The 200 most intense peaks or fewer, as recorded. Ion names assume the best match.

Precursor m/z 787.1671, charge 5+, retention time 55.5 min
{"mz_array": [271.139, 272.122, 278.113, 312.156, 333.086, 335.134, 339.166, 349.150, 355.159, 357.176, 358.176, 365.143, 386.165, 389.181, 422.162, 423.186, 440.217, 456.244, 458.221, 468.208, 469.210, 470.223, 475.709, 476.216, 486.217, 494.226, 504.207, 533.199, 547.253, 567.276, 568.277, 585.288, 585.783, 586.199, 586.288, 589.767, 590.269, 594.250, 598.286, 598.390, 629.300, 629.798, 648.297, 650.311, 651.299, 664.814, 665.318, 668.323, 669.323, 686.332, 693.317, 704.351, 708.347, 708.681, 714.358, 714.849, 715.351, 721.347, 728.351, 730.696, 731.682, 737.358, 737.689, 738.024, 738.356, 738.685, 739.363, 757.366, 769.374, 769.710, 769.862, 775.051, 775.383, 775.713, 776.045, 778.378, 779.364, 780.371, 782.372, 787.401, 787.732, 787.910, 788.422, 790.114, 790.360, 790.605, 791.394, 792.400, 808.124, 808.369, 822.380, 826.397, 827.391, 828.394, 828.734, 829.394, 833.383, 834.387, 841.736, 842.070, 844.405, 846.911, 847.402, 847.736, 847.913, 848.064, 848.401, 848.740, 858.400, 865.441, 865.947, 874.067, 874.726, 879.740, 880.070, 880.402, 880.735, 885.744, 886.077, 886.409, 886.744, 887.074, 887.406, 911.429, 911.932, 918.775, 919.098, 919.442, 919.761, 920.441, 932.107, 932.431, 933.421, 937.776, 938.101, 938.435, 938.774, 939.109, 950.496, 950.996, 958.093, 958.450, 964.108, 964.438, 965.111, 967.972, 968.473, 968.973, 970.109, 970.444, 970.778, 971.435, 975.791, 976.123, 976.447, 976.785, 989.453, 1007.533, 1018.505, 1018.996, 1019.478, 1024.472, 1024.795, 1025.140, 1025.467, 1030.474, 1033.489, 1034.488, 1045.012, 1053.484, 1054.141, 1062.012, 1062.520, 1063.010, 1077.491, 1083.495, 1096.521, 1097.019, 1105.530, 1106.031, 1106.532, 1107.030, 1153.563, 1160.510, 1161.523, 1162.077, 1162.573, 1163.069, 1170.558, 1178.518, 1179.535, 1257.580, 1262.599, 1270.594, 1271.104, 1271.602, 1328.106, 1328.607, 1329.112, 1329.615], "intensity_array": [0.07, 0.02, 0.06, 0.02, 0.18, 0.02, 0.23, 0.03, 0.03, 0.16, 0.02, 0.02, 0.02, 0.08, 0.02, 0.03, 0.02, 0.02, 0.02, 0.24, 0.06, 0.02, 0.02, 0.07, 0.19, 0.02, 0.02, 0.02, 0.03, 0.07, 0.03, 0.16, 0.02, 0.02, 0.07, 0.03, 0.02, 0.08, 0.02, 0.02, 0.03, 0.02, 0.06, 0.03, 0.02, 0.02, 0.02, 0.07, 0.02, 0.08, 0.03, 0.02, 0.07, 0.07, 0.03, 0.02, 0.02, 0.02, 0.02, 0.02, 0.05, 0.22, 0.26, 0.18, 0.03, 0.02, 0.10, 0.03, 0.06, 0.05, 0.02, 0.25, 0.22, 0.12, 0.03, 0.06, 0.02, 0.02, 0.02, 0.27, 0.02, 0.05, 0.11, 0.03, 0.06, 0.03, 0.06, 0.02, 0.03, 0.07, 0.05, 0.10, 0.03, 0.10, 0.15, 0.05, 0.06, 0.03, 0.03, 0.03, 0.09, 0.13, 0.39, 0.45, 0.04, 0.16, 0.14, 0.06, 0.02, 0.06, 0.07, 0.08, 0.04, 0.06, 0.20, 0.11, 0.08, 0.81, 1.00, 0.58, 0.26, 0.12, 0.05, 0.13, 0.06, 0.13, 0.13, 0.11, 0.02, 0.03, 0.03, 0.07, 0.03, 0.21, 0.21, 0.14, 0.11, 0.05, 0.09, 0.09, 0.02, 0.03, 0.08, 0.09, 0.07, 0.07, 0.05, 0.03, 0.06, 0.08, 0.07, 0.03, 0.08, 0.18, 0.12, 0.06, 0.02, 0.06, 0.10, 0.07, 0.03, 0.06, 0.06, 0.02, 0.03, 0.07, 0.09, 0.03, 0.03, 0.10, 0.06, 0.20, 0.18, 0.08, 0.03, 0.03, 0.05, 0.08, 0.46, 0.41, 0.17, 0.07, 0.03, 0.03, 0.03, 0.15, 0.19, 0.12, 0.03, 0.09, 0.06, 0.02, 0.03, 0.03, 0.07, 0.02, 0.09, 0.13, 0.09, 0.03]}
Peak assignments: 791.394 -> y6, 1033.489 -> y8, 1170.558 -> y9, 1257.580 -> y10, 629.300 -> y10^2, 664.814 -> y11^2, 714.358 -> y12^2, 778.378 -> y13^2, 846.911 -> y14^2, 911.429 -> y15^2, 967.972 -> y16^2, 1018.505 -> y17^2, 1062.012 -> y18^2, 708.347 -> y18^3, 1105.530 -> y19^2, 737.358 -> y19^3, 1162.077 -> y20^2, 775.051 -> y20^3, 828.394 -> y21^3, 1270.594 -> y22^2, 847.402 -> y22^3, 1328.106 -> y23^2, 885.744 -> y23^3, 918.775 -> y24^3, 937.776 -> y25^3, 975.791 -> y26^3, 357.176 -> b3, 486.217 -> b4, 585.288 -> b5, 686.332 -> b6, 757.366 -> b7, 844.405 -> b8, 1178.518 -> b11, 769.374 -> y13-18^2, 769.862 -> y13-17^2, 1053.484 -> y18-17^2, 1096.521 -> y19-18^2, 1097.019 -> y19-17^2, 1153.563 -> y20-17^2, 339.166 -> b3-18, 468.208 -> b4-18, 567.276 -> b5-18, 668.323 -> b6-18, 739.363 -> b7-18, 826.397 -> b8-18, 989.453 -> b9-18, 1160.510 -> b11-18, 458.221 -> a4, 271.139 -> int(NGV), 272.122 -> int(GVD), 278.113 -> int(YN), 333.086 -> int(DGC[Carbamidomethyl]), 335.134 -> int(YNG), 365.143 -> int(SYN), 386.165 -> int(NGVD), 423.186 -> int(TASY), 456.244 -> int(VQEV), 358.176 -> b3 M+1, 469.210 -> b4-18 M+1, 568.277 -> b5-18 M+1, 586.288 -> b5 M+1, 629.798 -> y10^2 M+1, 665.318 -> y11^2 M+1, 669.323 -> b6-18 M+1, 708.681 -> y18^3 M+1, 737.689 -> y19^3 M+1, 738.024 -> y19^3 M+2, 738.356 -> y19^3 M+3, 775.383 -> y20^3 M+1, 775.713 -> y20^3 M+2, 776.045 -> y20^3 M+3, 792.400 -> y6 M+1, 828.734 -> y21^3 M+1, 847.736 -> y22^3 M+1, 848.064 -> y22^3 M+2, 848.401 -> y22^3 M+3, 886.077 -> y23^3 M+1, 886.409 -> y23^3 M+2, 886.744 -> y23^3 M+3, 911.932 -> y15^2 M+1, 968.473 -> y16^2 M+1, 968.973 -> y16^2 M+2, 976.123 -> y26^3 M+1, 1034.488 -> y8 M+1, 1062.520 -> y18^2 M+1, 1106.031 -> y19^2 M+1, 1106.532 -> y19^2 M+2, 1107.030 -> y19^2 M+3, 1161.523 -> b11-18 M+1, 1162.573 -> y20^2 M+1, 1163.069 -> y20^2 M+2, 1271.104 -> y22^2 M+1, 1271.602 -> y22^2 M+2, 1328.607 -> y23^2 M+1, 1329.112 -> y23^2 M+2, 1329.615 -> y23^2 M+3
Proposed peptide: EVQEVTASYNGVDGC[Carbamidomethyl]LSSTLEHQVASHNQSSNK[GG]NK
ID confidence: 99%
Modifications: carbamidomethylation on C15 and a diglycine remnant of ubiquitin on K33
Elemental formula: C160H255N51O63S
Calculated mass: 3930.8038 Da
Share of listed intensity explained: 69%
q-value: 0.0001
From protein: E3 SUMO-protein ligase PIAS1 (Pias1, O88907)
Location: 421-455
Measured neutral mass: 3930.799 Da

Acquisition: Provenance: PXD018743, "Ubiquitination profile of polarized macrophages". Sample species: Mus musculus. Sample details: material: macrophages; treatment: vehicle (PBS); extract: K-ε-GG ubiquitin remnant peptide enrichment. Protein digestion was performed with trypsin. The spectra come from Q Exactive, and fragmentation was by HCD.